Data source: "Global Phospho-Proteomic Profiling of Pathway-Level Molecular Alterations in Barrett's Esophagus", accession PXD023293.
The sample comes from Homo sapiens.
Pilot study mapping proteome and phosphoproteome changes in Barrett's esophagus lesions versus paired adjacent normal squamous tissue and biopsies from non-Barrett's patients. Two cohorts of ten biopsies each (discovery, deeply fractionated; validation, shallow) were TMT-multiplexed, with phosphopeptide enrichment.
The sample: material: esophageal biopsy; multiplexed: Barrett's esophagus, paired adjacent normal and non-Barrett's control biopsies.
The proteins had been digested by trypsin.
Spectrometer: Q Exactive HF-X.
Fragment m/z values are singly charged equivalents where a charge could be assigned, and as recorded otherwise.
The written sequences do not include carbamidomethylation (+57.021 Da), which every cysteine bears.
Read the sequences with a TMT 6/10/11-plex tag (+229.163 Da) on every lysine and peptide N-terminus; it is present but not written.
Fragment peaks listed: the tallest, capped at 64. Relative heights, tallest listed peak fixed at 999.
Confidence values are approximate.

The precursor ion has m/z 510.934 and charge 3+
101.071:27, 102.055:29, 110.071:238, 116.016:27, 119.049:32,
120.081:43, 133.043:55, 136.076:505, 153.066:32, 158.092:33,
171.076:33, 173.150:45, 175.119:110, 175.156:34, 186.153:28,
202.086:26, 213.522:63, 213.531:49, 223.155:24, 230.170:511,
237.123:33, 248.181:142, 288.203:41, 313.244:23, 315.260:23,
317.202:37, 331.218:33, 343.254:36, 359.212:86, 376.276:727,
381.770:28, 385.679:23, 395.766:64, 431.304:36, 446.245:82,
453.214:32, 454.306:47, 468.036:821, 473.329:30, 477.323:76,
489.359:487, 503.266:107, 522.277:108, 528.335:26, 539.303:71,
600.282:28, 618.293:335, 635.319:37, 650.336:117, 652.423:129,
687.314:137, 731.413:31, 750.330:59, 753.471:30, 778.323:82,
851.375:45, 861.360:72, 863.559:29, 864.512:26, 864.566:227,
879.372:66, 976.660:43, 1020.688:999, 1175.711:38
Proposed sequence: SEGDCTYLK
Assignment confidence: firm
Mods: only the fixed ones; Chemical formula: C60[13C]8H109N13[15N]2O22S; Calculated mass: 1529.7801 Da; Matched intensity: 44%; Cleavages seen: 8 of 8; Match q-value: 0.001; Source protein: Methylcrotonoyl-CoA carboxylase subunit alpha, mitochondrial (MCCC1, Q96RQ3); Residues whose order the peaks leave open: none
Labelled peaks:
* 376.276 = y1
* 489.359 = y2
* 652.423 = y3
* 753.471 = y4
* 317.202 = b1
* 446.245 = b2
* 503.266 = b3
* 618.293 = b4
* 778.323 = b5
* 879.372 = b6
* 600.282 = b4-H2O
* 861.360 = b6-H2O
* 750.330 = a5
* 851.375 = a6
* 102.055 = immonium E
* 133.043 = immonium C(cam)
* 136.076 = immonium Y
* 230.170 = cleaved tag